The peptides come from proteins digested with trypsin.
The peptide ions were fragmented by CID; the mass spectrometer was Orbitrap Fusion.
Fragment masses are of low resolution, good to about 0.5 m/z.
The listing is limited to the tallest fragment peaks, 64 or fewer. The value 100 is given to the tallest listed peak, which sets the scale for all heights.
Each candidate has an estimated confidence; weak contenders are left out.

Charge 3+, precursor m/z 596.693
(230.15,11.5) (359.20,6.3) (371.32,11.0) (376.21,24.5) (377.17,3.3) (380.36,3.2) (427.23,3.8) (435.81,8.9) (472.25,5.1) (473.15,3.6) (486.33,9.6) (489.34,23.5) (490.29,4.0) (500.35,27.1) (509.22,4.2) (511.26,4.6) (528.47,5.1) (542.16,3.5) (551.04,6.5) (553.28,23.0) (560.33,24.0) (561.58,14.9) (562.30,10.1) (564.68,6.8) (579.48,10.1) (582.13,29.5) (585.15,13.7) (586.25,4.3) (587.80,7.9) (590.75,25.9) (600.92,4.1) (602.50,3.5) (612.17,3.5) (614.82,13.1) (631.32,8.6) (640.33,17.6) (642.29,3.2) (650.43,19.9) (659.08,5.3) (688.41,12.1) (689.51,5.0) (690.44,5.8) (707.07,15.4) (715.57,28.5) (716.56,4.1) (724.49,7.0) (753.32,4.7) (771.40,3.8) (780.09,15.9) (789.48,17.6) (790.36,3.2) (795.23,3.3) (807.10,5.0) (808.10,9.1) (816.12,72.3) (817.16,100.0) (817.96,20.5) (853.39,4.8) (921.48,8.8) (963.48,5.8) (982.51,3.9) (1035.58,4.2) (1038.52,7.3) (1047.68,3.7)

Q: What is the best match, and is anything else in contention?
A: [+229.1629]-ELLREETGAALK[+229.1629] (secure)

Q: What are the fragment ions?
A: 376.21 (y1), 489.34 (y2), 560.33 (y3), 631.32 (y4), 688.41 (y5), 789.48 (y6), 1047.68 (y8), 602.50 (y9++), 659.08 (y10++), 715.57 (y11++), 371.32 (b4++), 435.81 (b5++), 500.35 (b6++), 579.48 (b8++), 614.82 (b9++), 650.43 (b10++), 707.07 (b11++), 771.40 (y6-H2O), 724.49 (b4-NH3), 982.51 (b6-NH3), 590.75 (precursor-H2O+++), 377.17 (y1 13C), 490.29 (y2 13C), 689.51 (y5 13C), 790.36 (y6 13C)

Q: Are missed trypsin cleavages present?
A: 1, on the C-terminal side of R4.

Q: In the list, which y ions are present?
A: y1, y2, y3, y4, y5, y6, y8, y9, y10 and y11.